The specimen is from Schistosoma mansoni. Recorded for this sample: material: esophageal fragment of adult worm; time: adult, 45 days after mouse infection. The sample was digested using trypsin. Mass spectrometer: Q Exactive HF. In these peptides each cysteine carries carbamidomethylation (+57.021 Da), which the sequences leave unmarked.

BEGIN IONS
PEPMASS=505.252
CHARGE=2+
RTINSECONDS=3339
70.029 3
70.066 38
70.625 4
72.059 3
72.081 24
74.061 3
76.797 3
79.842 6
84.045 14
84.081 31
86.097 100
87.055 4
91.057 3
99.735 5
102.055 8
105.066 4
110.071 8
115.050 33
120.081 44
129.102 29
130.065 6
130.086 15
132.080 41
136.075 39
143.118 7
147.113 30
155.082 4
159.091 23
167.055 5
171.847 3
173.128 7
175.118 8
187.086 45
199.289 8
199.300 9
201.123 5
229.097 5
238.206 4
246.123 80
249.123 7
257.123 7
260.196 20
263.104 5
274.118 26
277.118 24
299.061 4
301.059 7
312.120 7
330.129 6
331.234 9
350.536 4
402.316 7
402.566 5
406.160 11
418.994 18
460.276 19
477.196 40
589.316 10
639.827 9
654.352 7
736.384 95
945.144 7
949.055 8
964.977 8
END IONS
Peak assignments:
y(1) +K	147.113
y(2) +I	260.196
y(3) +A	331.234
y(4) +E	460.276
y(5) +E	589.316
y(6) +F	736.384
b(2) +SW	274.118
y(1)-H2O	129.102
y(1)-NH3	130.086
a(2)	246.123
internal FE-CO	249.123
internal FE	277.118
internal EEA-H2O	312.120
internal EEA	330.129
internal FEE	406.160
internal FEEA	477.196
imm(E-H2O)	84.045
imm(K-NH3)	84.081
imm(L/I)	86.097
imm(E)	102.055
imm(F)	120.081
imm(W)	159.091
Assignment: SWFEEAIK
Assignment confidence: 99%
Runners-up: none
PTMs: none
Chemical formula: C48H68N10O14
Share of listed intensity explained: 60%